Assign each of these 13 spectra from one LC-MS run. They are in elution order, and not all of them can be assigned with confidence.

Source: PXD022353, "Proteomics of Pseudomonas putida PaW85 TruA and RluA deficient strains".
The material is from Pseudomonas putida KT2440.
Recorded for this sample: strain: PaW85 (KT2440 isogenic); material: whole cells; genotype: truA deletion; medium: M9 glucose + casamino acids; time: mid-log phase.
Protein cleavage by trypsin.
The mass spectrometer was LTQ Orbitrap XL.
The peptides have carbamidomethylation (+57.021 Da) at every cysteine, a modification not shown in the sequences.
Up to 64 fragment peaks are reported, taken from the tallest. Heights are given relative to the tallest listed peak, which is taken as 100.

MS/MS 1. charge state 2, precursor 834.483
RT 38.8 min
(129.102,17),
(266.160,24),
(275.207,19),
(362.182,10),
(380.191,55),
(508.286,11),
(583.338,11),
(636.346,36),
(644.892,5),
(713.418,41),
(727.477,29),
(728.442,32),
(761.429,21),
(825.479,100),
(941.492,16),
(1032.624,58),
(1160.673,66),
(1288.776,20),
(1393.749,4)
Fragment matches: {"y2": 275.207, "y6": 727.477, "y9": 1032.624, "y11": 1160.673, "y12": 1288.776, "y12^2+": 644.892, "y13^2+": 713.418, "b3": 380.191, "b4": 508.286, "b6": 636.346, "b9": 941.492, "b13": 1393.749, "b14^2+": 761.429, "y1-H2O": 129.102, "b3-H2O": 362.182, "parent-H2O^2+": 825.479, "internal-HK": 266.160}
Likeliest peptide: ELHKGAPHAPLIEKK
Confidence: tentative, 50%
Competing matches: ELHKGAPHAPLLEKK [tentative, 50%]

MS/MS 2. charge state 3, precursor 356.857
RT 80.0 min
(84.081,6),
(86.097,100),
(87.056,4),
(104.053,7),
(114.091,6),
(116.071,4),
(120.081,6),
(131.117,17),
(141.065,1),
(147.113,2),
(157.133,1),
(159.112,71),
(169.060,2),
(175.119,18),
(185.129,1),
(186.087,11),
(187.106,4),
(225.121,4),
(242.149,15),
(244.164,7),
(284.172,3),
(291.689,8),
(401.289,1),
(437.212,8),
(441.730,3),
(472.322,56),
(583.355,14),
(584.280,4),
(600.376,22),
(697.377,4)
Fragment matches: {"y1": 147.113, "y2": 284.172, "y5": 697.377, "y7^2+": 441.730, "b2": 187.106, "a2": 159.112, "internal-AN": 186.087, "Imm-K-NH3": 84.081, "Imm-L/I": 86.097, "Imm-N": 87.056}
Likeliest peptide: SVANLNWHK
Confidence: fairly confident, 90%
Cleavages seen: 4 of 8

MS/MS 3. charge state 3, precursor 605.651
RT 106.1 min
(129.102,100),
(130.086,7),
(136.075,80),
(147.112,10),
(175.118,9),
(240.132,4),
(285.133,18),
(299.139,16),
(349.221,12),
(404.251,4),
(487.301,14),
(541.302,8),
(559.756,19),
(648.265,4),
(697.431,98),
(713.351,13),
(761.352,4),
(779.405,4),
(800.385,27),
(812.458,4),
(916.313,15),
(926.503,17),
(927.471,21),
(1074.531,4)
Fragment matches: {"y1": 175.118, "y4": 487.301, "y6": 697.431, "y6^2+": 349.221, "y7": 812.458, "y8": 926.503, "y14^2+": 779.405, "b6": 648.265, "b7": 761.352, "b10^2+": 559.756, "b2-H2O": 240.132}
Likeliest peptide: KESGMDLKNDPLALQR
Confidence: confident, 99%
Cleavages seen: 8 of 15

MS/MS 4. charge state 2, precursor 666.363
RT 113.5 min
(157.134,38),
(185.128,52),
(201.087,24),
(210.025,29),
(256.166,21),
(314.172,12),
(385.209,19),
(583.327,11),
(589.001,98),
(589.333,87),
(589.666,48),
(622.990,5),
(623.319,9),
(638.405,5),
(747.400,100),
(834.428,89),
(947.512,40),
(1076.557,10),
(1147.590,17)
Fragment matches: {"y7": 747.400, "y8": 834.428, "y9": 947.512, "y10": 1076.557, "y11": 1147.590, "b2": 185.128, "b3": 256.166, "b4": 385.209, "a2": 157.134, "internal-AE": 201.087, "internal-LAE": 314.172}
Likeliest peptide: ALAELSPSTSLSR
Confidence: fairly confident, 90%
Cleavages seen: 5 of 12

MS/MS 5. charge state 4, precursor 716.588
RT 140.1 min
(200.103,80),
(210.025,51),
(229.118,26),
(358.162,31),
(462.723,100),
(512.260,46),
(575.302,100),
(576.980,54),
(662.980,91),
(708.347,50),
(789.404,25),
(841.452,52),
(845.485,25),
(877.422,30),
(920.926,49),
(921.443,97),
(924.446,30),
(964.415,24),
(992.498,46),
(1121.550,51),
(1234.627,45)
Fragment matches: {"y5": 575.302, "y8": 924.446, "y8^2+": 462.723, "y9^2+": 512.260, "y17^3+": 662.980, "b2": 229.118, "b3": 358.162, "b15^2+": 920.926}
Likeliest peptide: VEEIKYDPDRFEFGDVPHDPETTK
Confidence: fairly confident, 90%
Cleavages seen: 6 of 23

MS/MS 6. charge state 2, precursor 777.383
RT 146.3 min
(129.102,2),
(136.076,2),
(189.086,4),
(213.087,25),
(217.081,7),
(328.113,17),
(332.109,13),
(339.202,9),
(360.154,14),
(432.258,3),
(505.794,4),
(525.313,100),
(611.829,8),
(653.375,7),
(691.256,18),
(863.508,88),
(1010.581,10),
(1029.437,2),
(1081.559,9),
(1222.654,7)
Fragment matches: {"y5": 525.313, "y6": 653.375, "y8": 863.508, "y8^2+": 432.258, "y9": 1010.581, "y9^2+": 505.794, "y11": 1222.654, "y11^2+": 611.829, "b2": 217.081, "b3": 332.109, "b6": 691.256, "a2": 189.086, "internal-DP": 213.087, "internal-DPD": 328.113, "internal-PLQ": 339.202, "internal-PDF": 360.154}
Likeliest peptide: SEDPDFPLQPPVGR
Confidence: fairly confident, 90%
Cleavages seen: 6 of 13

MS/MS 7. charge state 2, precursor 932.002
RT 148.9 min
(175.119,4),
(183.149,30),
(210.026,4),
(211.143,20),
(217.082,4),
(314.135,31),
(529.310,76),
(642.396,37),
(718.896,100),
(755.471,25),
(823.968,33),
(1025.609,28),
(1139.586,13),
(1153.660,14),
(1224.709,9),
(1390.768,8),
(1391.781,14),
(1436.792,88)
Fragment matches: {"y1": 175.119, "y5": 529.310, "y6": 642.396, "y7": 755.471, "y10": 1025.609, "y11": 1153.660, "y12": 1224.709, "y14": 1436.792, "y14^2+": 718.896, "y16^2+": 823.968, "b2": 217.082, "b3": 314.135, "internal-PL-CO": 183.149, "internal-PL": 211.143}
Likeliest peptide: SEPLPDAQGNVILPSAVR
Confidence: confident, 99%
Cleavages seen: 10 of 17

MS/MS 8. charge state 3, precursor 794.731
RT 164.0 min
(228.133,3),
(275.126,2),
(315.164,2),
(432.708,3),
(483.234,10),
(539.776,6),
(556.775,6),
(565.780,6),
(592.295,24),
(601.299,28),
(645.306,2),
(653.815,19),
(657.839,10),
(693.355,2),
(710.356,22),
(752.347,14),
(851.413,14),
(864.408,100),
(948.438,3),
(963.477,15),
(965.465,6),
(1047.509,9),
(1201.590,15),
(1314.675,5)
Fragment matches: {"y8": 864.408, "y8^2+": 432.708, "y9": 963.477, "b2": 275.126, "b6": 752.347, "b7": 851.413, "b8": 965.465, "b8^2+": 483.234, "b9^2+": 539.776, "b11^2+": 653.815, "b12^2+": 710.356, "y3-H2O": 315.164, "b8-NH3": 948.438, "b11-NH3^2+": 645.306, "internal-NL": 228.133}
Likeliest peptide: HHNTYVVNLNNLVPGTEFEGK
Confidence: fairly confident, 90%
Cleavages seen: 8 of 20

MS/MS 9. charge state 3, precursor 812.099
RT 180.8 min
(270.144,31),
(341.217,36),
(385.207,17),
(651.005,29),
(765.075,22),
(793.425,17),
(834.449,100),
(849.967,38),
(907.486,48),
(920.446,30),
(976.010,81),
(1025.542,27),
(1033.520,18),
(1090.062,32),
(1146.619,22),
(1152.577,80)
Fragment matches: {"y15^2+": 793.425, "y16^2+": 849.967, "y18^2+": 976.010, "y19^2+": 1025.542, "y20^2+": 1090.062, "y21^2+": 1146.619, "b4": 385.207, "b18^2+": 907.486, "b16-H2O^2+": 834.449}
Likeliest peptide: AAIEVHDIGLEPVRNAAGELGFR
Confidence: fairly confident, 90%
Cleavages seen: 7 of 22

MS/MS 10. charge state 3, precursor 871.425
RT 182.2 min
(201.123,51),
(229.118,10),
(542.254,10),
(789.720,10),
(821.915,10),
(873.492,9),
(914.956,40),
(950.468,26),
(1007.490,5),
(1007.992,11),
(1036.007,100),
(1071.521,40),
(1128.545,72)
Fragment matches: {"y13^2+": 821.915, "y15^2+": 914.956, "y16^2+": 950.468, "y17^2+": 1007.490, "y18^2+": 1036.007, "y19^2+": 1071.521, "y20^2+": 1128.545, "b2": 229.118, "b5": 542.254, "a2": 201.123, "y17^2+ 13C": 1007.992}
Likeliest peptide: DLQNAGNAGEFYTPRPVTEFMVR
Confidence: fairly confident, 90%
Cleavages seen: 8 of 22

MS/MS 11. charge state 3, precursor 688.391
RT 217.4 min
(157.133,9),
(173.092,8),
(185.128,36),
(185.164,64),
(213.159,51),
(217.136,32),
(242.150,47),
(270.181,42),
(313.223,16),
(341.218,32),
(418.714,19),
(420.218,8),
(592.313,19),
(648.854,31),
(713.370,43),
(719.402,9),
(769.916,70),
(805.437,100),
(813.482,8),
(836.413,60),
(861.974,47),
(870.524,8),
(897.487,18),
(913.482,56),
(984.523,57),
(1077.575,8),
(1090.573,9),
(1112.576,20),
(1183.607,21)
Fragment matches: {"y4": 420.218, "y7": 719.402, "y9": 913.482, "y10": 984.523, "y11": 1112.576, "y12": 1183.607, "y12^2+": 592.313, "y13^2+": 648.854, "y14^2+": 713.370, "y15^2+": 769.916, "y16^2+": 805.437, "y17^2+": 861.974, "y18^2+": 897.487, "b3": 270.181, "b4": 341.218, "b17-H2O^2+": 813.482, "a4": 313.223, "internal-LA-CO": 157.133, "internal-LA": 185.128, "internal-GLA": 242.150}
Likeliest peptide: VGLALALELAQAGHTVVSASR
Confidence: confident, 99%
Cleavages seen: 12 of 20

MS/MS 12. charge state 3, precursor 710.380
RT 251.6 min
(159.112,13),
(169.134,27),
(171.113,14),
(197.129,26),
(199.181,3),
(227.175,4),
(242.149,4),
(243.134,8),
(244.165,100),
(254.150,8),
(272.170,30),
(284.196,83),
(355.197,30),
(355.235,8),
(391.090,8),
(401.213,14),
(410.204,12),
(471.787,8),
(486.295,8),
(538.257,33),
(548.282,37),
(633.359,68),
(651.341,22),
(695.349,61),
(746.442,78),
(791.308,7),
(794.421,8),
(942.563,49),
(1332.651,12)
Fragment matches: {"y2": 244.165, "y4": 486.295, "y5": 633.359, "y6": 746.442, "y8": 942.563, "y8^2+": 471.787, "y11": 1332.651, "b2": 171.113, "b3": 284.196, "y3-H2O": 355.197, "internal-PV-CO": 169.134, "internal-PV": 197.129, "internal-LL-CO": 199.181, "internal-LL": 227.175, "internal-IE": 243.134, "internal-CDD": 391.090}
Likeliest peptide: GLLIASIECDDPVIFLEPK
Confidence: fairly confident, 90%
Cleavages seen: 8 of 18

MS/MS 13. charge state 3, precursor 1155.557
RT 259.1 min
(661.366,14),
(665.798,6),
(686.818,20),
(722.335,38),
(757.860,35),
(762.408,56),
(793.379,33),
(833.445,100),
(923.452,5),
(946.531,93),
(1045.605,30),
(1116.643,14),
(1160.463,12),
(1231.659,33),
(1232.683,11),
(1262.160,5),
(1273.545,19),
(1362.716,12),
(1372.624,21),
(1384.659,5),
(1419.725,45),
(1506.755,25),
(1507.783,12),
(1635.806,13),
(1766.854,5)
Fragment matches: {"y6": 661.366, "y7": 762.408, "y8": 833.445, "y9": 946.531, "y10": 1045.605, "y11": 1116.643, "y12": 1231.659, "y13": 1362.716, "y14": 1419.725, "y15": 1506.755, "y16": 1635.806, "y17": 1766.854, "b11": 1160.463, "b12": 1273.545, "b13": 1372.624}
Likeliest peptide: IAPDMSDEETALVAAALMESGMDAVIATNTTLGR
Confidence: fairly confident, 90%
Cleavages seen: 15 of 33